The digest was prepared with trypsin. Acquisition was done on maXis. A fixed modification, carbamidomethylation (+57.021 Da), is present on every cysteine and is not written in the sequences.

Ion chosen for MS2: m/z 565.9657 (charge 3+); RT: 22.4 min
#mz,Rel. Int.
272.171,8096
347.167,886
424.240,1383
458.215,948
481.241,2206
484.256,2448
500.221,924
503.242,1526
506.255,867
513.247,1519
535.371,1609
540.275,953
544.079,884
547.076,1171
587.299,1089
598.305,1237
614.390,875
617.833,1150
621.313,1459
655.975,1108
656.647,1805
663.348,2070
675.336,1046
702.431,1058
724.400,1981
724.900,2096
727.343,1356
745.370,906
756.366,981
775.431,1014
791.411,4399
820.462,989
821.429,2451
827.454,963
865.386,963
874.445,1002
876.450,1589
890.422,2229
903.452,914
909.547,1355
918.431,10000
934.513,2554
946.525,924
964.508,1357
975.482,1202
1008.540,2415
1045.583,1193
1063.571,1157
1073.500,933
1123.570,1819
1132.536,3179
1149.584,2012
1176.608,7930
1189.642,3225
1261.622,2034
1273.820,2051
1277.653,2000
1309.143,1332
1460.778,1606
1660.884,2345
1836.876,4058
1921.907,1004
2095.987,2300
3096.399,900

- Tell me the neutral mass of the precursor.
  Mass (neutral) 1694.875 Da, computed as (m/z − 1.00728) × 3.

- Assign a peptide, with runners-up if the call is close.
  FTGSLQQLTVHPDPR (99%)

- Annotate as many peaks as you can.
  272.171: y2 | 484.256: y4 | 621.313: y5 | 821.429: y7 | 934.513: y8 | 724.400: y13^2 | 506.255: b5 | 587.299: y10-17^2 | 598.305: b11-17^2 | 724.900: y13^2 13C

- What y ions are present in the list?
  y2, y4, y5, y7, y8 and y13.

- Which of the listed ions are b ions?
  b5.

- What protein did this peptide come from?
  Collagen alpha-1(XV) chain (COL15A1, P39059), residues 215 to 229.

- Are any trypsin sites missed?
  No, none.